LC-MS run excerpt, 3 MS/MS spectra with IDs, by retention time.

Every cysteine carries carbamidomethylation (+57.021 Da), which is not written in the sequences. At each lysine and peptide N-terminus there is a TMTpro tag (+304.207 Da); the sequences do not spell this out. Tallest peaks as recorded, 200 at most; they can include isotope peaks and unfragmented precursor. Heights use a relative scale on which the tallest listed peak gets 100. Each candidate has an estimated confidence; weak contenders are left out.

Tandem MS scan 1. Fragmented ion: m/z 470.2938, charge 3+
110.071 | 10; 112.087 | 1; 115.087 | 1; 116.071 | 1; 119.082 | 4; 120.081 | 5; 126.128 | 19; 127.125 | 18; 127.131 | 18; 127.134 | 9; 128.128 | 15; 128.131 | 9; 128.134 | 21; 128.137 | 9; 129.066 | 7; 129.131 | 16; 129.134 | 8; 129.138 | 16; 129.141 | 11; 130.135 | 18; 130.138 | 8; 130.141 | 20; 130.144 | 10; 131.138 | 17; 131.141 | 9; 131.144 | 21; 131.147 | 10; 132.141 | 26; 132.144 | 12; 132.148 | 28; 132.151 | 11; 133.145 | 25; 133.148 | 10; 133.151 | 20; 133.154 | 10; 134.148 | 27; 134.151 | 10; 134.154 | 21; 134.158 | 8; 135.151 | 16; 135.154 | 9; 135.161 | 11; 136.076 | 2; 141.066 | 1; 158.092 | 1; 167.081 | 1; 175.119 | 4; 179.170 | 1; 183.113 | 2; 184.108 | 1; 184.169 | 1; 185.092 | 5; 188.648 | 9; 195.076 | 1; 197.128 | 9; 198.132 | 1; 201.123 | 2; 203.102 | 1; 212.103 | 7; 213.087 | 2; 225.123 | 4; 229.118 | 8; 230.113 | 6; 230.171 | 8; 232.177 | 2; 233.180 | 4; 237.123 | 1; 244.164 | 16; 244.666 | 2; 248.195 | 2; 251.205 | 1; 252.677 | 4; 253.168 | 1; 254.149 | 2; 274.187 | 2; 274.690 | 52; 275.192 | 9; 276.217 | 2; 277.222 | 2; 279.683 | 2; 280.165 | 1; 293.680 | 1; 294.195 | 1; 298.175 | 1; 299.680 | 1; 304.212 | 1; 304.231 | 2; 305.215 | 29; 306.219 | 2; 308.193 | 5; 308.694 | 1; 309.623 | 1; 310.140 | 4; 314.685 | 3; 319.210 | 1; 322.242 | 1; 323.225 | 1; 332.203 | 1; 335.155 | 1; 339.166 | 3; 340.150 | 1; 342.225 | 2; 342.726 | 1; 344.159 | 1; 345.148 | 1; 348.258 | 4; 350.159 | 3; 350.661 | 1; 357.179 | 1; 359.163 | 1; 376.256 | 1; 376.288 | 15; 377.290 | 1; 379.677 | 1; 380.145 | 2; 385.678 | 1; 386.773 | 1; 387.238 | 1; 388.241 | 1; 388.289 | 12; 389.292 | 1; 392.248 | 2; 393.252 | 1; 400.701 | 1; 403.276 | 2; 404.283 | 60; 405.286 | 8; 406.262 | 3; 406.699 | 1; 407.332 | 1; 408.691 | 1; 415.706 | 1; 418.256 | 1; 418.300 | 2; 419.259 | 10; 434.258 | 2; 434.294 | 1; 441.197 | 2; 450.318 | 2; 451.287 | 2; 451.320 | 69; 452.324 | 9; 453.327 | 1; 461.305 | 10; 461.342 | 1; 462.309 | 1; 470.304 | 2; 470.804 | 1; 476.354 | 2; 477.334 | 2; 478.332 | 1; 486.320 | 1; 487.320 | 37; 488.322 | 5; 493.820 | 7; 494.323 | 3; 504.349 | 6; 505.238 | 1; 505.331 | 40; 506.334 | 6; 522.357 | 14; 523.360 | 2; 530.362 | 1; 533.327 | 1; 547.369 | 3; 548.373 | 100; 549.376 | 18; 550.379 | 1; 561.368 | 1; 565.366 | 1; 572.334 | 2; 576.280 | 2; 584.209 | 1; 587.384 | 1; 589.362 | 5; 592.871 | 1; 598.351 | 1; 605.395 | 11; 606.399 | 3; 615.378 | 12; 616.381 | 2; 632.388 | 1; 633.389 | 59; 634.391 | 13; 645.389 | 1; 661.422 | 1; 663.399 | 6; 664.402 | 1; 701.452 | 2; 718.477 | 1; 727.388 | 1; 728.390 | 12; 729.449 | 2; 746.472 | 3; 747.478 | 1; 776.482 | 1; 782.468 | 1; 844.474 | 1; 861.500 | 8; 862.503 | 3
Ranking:
1. VTQLDPK: 98%
Modified residues: only the fixed ones
Peak identities: 451.320 y1, 548.373 y2, 274.690 y2(2+), 663.399 y3, 332.203 y3(2+), 776.482 y4, 404.283 b1, 505.331 b2, 633.389 b3, 746.472 b4, 861.500 b5, 434.294 y1-17, 530.362 y2-18, 645.389 y3-18, 487.320 b2-18, 615.378 b3-18, 729.449 b4-17, 844.474 b5-17, 376.288 a1, 477.334 a2, 605.395 a3, 718.477 a4, 185.092 internal-DP-28, 201.123 internal-LD-28, 212.103 internal-TQ-18, 213.087 internal-DP, 229.118 internal-LD, 230.113 internal-TQ, 357.179 internal-QLD, 305.215 whole tag, 126.128 tag reporter, 127.125 tag reporter, 127.131 tag reporter, 127.134 tag reporter, 128.128 tag reporter, 128.131 tag reporter, 128.134 tag reporter, 128.137 tag reporter, 129.131 tag reporter, 129.134 tag reporter, 129.138 tag reporter, 129.141 tag reporter, 130.135 tag reporter, 130.138 tag reporter, 130.141 tag reporter, 130.144 tag reporter, 131.138 tag reporter, 131.141 tag reporter, 131.144 tag reporter, 131.147 tag reporter, 132.141 tag reporter, 132.144 tag reporter, 132.148 tag reporter, 132.151 tag reporter, 133.145 tag reporter, 133.148 tag reporter, 133.151 tag reporter, 133.154 tag reporter, 134.148 tag reporter, 134.151 tag reporter, 134.154 tag reporter, 134.158 tag reporter, 135.151 tag reporter, 135.154 tag reporter, 135.161 tag reporter, 275.192 y2(2+) M+1, 306.219 whole tag M+1, 377.290 a1 M+1, 405.286 b1 M+1, 452.324 y1 M+1, 453.327 y1 M+2, 488.322 b2-18 M+1, 506.334 b2 M+1, 549.376 y2 M+1, 550.379 y2 M+2, 606.399 a3 M+1, 616.381 b3-18 M+1, 634.391 b3 M+1, 664.402 y3 M+1, 747.478 b4 M+1, 862.503 b5 M+1

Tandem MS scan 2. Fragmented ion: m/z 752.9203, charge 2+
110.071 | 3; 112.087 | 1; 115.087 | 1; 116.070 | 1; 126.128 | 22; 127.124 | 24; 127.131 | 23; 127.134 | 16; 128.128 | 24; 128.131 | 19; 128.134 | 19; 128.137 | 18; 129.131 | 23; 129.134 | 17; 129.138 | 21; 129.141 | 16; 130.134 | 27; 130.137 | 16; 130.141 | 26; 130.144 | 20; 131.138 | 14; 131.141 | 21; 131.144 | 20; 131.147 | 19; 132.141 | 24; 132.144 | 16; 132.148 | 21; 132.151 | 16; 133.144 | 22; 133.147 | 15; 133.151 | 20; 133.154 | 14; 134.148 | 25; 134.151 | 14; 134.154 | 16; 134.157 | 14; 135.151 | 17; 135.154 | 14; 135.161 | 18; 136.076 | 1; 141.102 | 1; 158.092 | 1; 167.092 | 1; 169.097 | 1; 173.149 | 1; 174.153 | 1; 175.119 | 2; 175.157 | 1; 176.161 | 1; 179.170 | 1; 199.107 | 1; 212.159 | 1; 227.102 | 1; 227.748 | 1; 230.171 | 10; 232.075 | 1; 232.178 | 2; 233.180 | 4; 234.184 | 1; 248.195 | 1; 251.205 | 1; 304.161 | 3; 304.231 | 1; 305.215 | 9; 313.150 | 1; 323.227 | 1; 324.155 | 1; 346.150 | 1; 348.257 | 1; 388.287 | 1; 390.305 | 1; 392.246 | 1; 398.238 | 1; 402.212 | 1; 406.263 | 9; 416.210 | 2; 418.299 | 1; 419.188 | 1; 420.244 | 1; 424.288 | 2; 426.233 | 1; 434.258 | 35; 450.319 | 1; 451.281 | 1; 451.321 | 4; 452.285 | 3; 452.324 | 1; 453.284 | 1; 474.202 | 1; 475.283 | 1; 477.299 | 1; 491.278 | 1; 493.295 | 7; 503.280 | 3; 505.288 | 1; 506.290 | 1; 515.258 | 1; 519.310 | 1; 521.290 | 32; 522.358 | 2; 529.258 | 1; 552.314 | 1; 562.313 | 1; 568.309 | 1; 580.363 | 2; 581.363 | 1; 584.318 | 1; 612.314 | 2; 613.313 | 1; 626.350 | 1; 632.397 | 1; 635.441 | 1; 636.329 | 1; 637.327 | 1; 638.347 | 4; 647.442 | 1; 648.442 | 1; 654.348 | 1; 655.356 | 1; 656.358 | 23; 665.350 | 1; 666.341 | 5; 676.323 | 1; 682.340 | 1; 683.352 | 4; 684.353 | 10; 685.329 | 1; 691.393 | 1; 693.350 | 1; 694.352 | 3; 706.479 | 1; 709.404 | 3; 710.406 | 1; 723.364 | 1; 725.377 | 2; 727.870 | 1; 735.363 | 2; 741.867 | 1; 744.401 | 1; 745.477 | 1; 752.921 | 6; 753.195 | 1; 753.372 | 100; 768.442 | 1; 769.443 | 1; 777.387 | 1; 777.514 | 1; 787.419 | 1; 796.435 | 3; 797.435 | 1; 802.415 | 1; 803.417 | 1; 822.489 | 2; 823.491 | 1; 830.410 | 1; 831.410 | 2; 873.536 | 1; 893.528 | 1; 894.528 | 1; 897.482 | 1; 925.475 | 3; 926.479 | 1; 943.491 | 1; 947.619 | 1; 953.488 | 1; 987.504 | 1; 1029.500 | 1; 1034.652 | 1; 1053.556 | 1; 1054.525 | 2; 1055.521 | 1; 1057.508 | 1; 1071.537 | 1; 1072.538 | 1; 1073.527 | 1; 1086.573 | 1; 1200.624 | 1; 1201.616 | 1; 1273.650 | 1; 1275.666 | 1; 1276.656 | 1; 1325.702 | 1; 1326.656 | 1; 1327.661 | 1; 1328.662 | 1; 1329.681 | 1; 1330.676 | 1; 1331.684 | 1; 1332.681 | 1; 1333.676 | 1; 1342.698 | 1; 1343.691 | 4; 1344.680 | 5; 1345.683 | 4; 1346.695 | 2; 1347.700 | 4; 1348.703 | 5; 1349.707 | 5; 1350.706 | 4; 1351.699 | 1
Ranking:
1. FCALEEK: 90%
Modified residues: only the fixed ones
Peak identities: 451.321 y1, 580.363 y2, 709.404 y3, 822.489 y4, 893.528 y5, 1053.556 y6, 452.285 b1, 612.314 b2, 683.352 b3, 796.435 b4, 925.475 b5, 1054.525 b6, 691.393 y3-18, 424.288 a1, 584.318 a2, 655.356 a3, 768.442 a4, 897.482 a5, 744.401 p-17(2+), 752.921 p(2+), 305.215 whole tag, 126.128 tag reporter, 127.124 tag reporter, 127.131 tag reporter, 127.134 tag reporter, 128.128 tag reporter, 128.131 tag reporter, 128.134 tag reporter, 128.137 tag reporter, 129.131 tag reporter, 129.134 tag reporter, 129.138 tag reporter, 129.141 tag reporter, 130.134 tag reporter, 130.137 tag reporter, 130.141 tag reporter, 130.144 tag reporter, 131.138 tag reporter, 131.141 tag reporter, 131.144 tag reporter, 131.147 tag reporter, 132.141 tag reporter, 132.144 tag reporter, 132.148 tag reporter, 132.151 tag reporter, 133.144 tag reporter, 133.147 tag reporter, 133.151 tag reporter, 133.154 tag reporter, 134.148 tag reporter, 134.151 tag reporter, 134.154 tag reporter, 134.157 tag reporter, 135.151 tag reporter, 135.154 tag reporter, 135.161 tag reporter, 452.324 y1 M+1, 581.363 y2 M+1, 613.313 b2 M+1, 710.406 y3 M+1, 769.443 a4 M+1, 797.435 b4 M+1, 823.491 y4 M+1, 894.528 y5 M+1, 926.479 b5 M+1, 1055.521 b6 M+1
Looks chimeric with: SNMGHPEPASGLAALAK/3 at m/z 753.75, with 506.290 b2, 522.358 y2, 635.441 y3, 637.327 b3, 694.352 b4, 706.479 y4, 777.514 y5, 831.410 b5, 947.619 y7, 1034.652 y8, 1057.508 b7

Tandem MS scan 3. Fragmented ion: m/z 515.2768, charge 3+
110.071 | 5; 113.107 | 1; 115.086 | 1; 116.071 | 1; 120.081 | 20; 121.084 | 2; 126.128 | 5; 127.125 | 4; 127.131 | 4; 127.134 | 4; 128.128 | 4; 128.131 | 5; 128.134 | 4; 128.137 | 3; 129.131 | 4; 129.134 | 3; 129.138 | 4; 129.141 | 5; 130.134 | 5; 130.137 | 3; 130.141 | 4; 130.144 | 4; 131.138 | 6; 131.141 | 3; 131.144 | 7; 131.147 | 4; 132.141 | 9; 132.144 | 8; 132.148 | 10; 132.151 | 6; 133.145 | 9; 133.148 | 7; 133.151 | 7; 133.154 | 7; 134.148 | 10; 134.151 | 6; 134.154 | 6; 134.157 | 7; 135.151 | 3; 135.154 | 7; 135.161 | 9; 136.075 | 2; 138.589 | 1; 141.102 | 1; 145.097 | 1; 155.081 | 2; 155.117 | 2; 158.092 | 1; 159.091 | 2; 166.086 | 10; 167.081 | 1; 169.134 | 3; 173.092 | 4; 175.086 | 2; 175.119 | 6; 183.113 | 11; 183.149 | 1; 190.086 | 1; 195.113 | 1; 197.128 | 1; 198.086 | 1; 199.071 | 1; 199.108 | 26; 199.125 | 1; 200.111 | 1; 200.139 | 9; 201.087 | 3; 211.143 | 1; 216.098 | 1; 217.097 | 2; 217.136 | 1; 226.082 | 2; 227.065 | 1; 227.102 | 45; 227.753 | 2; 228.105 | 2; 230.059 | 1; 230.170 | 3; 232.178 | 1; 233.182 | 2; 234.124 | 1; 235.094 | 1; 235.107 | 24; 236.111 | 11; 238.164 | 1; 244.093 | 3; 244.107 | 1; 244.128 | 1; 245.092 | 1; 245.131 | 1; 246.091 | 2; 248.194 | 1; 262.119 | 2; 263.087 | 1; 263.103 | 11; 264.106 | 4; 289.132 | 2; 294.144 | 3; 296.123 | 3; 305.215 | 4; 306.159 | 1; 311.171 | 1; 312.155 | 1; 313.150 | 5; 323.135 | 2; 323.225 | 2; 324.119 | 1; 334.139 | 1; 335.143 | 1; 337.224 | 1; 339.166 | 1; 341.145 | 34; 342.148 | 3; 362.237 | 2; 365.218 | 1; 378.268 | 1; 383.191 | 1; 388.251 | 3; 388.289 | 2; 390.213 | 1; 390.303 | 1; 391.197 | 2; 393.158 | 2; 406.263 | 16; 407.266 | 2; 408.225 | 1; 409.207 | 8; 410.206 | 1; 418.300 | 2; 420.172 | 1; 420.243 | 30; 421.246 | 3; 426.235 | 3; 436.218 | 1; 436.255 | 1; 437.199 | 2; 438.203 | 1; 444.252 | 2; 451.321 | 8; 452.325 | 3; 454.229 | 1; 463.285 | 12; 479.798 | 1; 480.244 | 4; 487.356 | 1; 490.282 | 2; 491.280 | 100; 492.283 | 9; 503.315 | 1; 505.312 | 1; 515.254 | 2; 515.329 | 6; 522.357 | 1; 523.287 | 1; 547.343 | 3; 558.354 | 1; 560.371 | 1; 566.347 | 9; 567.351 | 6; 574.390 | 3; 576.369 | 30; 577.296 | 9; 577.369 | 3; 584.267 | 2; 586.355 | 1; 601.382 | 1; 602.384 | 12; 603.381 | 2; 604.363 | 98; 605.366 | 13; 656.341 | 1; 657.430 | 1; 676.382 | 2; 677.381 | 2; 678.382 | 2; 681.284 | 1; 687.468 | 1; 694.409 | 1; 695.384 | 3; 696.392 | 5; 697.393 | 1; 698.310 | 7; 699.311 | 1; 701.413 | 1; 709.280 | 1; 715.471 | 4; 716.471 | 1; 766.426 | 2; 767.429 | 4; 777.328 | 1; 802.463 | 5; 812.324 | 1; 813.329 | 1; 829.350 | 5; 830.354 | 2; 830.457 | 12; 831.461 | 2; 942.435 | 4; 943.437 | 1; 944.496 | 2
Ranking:
1. TPVLMNFMMR: 99%
Modified residues: only the fixed ones
Peak identities: 175.119 y1, 306.159 y2, 437.199 y3, 584.267 y4, 698.310 y5, 829.350 y6, 942.435 y7, 406.263 b1, 503.315 b2, 602.384 b3, 715.471 b4, 158.092 y1-17, 289.132 y2-17, 420.172 y3-17, 681.284 y5-17, 341.145 y5-17(2+), 812.324 y6-17, 378.268 a1, 574.390 a3, 687.468 a4, 120.081 imm F, 305.215 whole tag, 126.128 tag reporter, 127.125 tag reporter, 127.131 tag reporter, 127.134 tag reporter, 128.128 tag reporter, 128.131 tag reporter, 128.134 tag reporter, 128.137 tag reporter, 129.131 tag reporter, 129.134 tag reporter, 129.138 tag reporter, 129.141 tag reporter, 130.134 tag reporter, 130.137 tag reporter, 130.141 tag reporter, 130.144 tag reporter, 131.138 tag reporter, 131.141 tag reporter, 131.144 tag reporter, 131.147 tag reporter, 132.141 tag reporter, 132.144 tag reporter, 132.148 tag reporter, 132.151 tag reporter, 133.145 tag reporter, 133.148 tag reporter, 133.151 tag reporter, 133.154 tag reporter, 134.148 tag reporter, 134.151 tag reporter, 134.154 tag reporter, 134.157 tag reporter, 135.151 tag reporter, 135.154 tag reporter, 135.161 tag reporter, 121.084 imm F M+1, 407.266 b1 M+1, 438.203 y3 M+1, 699.311 y5 M+1, 716.471 b4 M+1, 813.329 y6-17 M+1, 830.354 y6 M+1, 943.437 y7 M+1

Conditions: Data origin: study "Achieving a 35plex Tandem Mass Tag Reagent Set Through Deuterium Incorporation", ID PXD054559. Organism: Homo sapiens. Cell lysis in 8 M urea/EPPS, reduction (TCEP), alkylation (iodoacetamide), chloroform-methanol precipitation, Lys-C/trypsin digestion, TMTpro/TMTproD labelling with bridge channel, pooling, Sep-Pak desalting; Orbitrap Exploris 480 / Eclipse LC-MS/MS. Recorded for this sample: material: cells. The peptides result from digestion with trypsin. Fragmentation type: HCD.